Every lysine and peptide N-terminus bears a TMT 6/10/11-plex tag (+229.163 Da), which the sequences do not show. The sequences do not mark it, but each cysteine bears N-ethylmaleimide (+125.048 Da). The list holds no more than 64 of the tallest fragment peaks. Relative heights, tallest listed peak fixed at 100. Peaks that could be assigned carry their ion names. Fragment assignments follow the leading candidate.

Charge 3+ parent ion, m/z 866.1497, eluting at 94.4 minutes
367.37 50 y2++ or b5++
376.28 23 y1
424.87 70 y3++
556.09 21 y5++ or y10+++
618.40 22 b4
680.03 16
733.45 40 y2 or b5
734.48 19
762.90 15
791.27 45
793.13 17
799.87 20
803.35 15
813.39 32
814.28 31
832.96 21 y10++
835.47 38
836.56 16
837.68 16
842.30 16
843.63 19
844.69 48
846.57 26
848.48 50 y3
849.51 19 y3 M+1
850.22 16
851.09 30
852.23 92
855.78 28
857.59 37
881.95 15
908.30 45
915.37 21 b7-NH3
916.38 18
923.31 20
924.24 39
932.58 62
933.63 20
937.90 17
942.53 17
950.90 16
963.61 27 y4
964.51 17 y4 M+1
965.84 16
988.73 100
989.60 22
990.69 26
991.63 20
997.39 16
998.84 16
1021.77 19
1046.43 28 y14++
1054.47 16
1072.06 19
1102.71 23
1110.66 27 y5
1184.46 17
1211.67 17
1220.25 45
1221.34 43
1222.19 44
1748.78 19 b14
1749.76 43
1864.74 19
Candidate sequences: {"GMSIDQALAQLEFN[Deamidated]DKK": "98%"}
Molecular formula: C106[13C]12H193N24[15N]3O35S
Calculated monoisotopic mass: 2595.4187 Da
Backbone bonds with an ion: 7 of 16
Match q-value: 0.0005
Measured neutral mass: 2595.427 Da

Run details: This sample is of Mus musculus origin. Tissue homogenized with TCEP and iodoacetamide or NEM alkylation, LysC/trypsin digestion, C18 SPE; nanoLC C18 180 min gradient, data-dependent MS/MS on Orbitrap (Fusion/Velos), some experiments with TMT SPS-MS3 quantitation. The sample was digested using trypsin. Peptides were fragmented with CID and the spectra were recorded on LTQ Orbitrap Velos. Fragment masses are of low resolution, good to about 0.5 m/z.